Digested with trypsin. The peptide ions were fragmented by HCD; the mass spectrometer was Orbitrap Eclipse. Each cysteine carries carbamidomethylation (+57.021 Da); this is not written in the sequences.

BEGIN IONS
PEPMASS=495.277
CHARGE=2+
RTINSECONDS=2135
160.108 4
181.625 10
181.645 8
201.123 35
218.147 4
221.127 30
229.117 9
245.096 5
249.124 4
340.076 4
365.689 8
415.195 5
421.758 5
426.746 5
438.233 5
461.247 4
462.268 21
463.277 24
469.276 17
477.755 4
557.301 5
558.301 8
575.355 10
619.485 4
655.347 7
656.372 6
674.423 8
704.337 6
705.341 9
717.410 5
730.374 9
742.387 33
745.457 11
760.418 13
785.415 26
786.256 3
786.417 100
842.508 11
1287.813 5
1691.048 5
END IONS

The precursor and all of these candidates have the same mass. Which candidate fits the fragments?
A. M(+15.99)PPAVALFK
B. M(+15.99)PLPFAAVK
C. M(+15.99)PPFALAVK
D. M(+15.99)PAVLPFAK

Candidate D: M(+15.99)PAVLPFAK. b and y ions with a match: 4 for A, 4 for B, 4 for C and 9 for D.

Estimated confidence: 0.99
Annotation:
y(2)+	218.147
y(4)+	462.268
y(5)+	575.355
y(6)+	674.423
y(7)+	745.457
y(8)+	842.508
y(8)++	421.758
b(2)+	245.096
b(4)+	415.195
y(2)-NH3+	201.123
parent-CH4SO++	463.277